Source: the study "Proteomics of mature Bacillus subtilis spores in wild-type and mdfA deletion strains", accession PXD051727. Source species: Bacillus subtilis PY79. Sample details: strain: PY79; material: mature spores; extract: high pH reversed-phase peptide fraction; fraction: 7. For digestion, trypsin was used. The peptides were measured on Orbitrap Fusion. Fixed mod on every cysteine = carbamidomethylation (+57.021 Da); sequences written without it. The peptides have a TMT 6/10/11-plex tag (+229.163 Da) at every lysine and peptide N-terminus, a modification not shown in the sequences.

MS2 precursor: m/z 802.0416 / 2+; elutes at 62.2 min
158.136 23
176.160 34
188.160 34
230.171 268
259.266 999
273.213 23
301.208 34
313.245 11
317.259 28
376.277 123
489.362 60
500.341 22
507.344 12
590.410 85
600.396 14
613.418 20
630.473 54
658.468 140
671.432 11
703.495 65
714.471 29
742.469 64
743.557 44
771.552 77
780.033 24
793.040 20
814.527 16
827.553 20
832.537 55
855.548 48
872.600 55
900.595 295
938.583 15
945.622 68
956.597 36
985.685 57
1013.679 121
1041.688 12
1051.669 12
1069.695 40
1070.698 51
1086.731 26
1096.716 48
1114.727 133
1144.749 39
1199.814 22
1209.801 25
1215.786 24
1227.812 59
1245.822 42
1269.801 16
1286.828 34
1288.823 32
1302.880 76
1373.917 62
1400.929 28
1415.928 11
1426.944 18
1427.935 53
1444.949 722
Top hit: AKLEITLK - very high
Elemental formula: C66[13C]12H138N13[15N]3O18 | Mass error: -0.1 ppm | Intensity explained: 44% | Backbone bonds with an ion: 7 of 7 | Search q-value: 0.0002 | Source protein: Large ribosomal subunit protein uL30 (rpmD, P19947) | Taxon: Bacillus subtilis | Measured neutral mass: 1602.069 Da
Matched peaks:
cleaved tag	230.171
a(1)	273.213
b(1)	301.208
y(1)	376.277
y(2)	489.362
b(5)^2	507.344
y(3)	590.410
int KLE	600.396
a(2)	630.473
b(2)	658.468
y(4)	703.495
a(3)	743.557
b(3)	771.552
precursor-18^2	793.040
y(5)-18	814.527
y(5)	832.537
a(4)	872.600
b(4)	900.595
y(6)	945.622
a(5)	985.685
b(5)	1013.679
a(6)	1086.731
b(6)-18	1096.716
b(6)	1114.727
a(7)	1199.814
b(7)-18	1209.801
b(7)	1227.812
y(7)	1302.880